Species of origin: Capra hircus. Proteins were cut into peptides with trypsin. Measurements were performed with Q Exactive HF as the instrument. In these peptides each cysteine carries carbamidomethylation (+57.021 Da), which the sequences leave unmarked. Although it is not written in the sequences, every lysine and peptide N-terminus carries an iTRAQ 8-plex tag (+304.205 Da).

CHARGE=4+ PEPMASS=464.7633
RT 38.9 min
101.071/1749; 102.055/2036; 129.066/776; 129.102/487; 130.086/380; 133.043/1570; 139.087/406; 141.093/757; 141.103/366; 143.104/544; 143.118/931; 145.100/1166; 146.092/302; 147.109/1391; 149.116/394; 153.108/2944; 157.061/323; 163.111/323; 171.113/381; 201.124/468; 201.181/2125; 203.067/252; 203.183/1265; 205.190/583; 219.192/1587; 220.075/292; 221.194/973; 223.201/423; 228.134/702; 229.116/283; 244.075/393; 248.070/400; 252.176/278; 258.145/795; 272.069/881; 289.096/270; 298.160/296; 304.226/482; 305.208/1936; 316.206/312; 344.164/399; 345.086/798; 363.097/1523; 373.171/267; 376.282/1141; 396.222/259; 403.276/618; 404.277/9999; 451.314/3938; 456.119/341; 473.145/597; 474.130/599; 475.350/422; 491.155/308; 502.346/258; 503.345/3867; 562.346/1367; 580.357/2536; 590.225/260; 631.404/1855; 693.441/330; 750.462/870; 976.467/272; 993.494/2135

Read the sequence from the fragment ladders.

The precursor, m/z 464.7633 with charge state 4+, has neutral mass 1855.024 Da.

y series read C-terminus first; origin at water plus a proton (19.018):
y1 451.314: +432.296 = K(+304.21)
y2 580.357: +129.043 = E
y3 693.441: +113.084 = L/I
y4 750.462: +57.021 = G
Going from the last y ion to the whole peptide (MH+): 1105.57 = an unread stretch

b-ion series, N-terminus onward, starting at 1.007 (a proton):
b1 404.277: +403.270 = V with the terminal +304.21
b2 503.345: +99.068 = V
b3 631.404: +128.059 = Q
b? 993.494: +362.090 = an unread stretch

Between the cleavages of b 993.494 and y 750.462, by the precursor mass: 113.08 = L/I

The steps fix VVQ<362.090>LGLEK, where a mass stands for residues that they leave open. I and L are not distinguished.

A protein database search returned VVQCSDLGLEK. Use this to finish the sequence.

The gap of 362.090 is C[Carbamidomethyl]SD, calculated 362.090.
The whole peptide comes to 1855.033 Da, against 1855.024 measured.

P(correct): 99%
Peaks accounted for: Q immonium = 101.071, E immonium = 102.055, C(cam) immonium = 133.043, internal LG-CO = 143.118, internal LG = 171.113, internal DL-CO = 201.124, internal CS-CO = 220.075, internal VQ = 228.134, internal DL = 229.116, internal CS = 248.070, internal QC = 289.096, tag ion = 305.208, internal CSD-H2O = 345.086, internal CSD = 363.097, internal SDLG = 373.171, a1 = 376.282, b1 = 404.277, y1 = 451.314, a2 = 475.350, internal QCSD = 491.155, b2 = 503.345, y2-H2O = 562.346, y2 = 580.357, b3 = 631.404, y3 = 693.441, y4 = 750.462, b6-NH3 = 976.467, b6 = 993.494